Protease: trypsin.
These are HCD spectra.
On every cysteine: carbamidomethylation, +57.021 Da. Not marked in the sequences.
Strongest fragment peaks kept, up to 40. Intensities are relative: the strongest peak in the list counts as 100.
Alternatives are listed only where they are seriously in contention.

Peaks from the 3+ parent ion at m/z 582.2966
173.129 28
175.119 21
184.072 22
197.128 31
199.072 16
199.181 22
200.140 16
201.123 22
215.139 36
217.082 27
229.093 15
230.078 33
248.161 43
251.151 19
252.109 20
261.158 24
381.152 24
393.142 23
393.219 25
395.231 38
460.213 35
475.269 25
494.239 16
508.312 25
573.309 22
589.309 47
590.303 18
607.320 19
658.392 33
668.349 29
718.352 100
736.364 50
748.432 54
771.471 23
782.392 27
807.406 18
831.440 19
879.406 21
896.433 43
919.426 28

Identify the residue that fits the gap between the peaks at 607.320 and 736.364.
The separation is 129.044, consistent with glutamate (E) at residue mass 129.043.

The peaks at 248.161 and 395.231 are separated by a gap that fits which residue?
Difference 147.070, in line with phenylalanine (F) (residue mass 147.068).

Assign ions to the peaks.
215.139 a2+
229.093 int NN
248.161 y2+
251.151 int IH
252.109 int HN
261.158 int LF
381.152 int HNE
395.231 y3+
475.269 b4-H2O+
494.239 int IHNE
508.312 y4+
589.309 b5-H2O+
590.303 b5-NH3+
607.320 b5+
668.349 y5+
718.352 b6-H2O+
736.364 b6+
782.392 y6+
831.440 b7-H2O+
879.406 y7-NH3+
896.433 y7+

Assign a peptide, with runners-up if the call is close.
ELIHNEINNCLFTK
Estimated probability: 99%

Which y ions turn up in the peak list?
y2, y3, y4, y5, y6 and y7.

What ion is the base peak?
The identity of the m/z 718.352 peak is b6-H2O+: the first 6 residues (ELIHNE), charge 1+ after loss of water.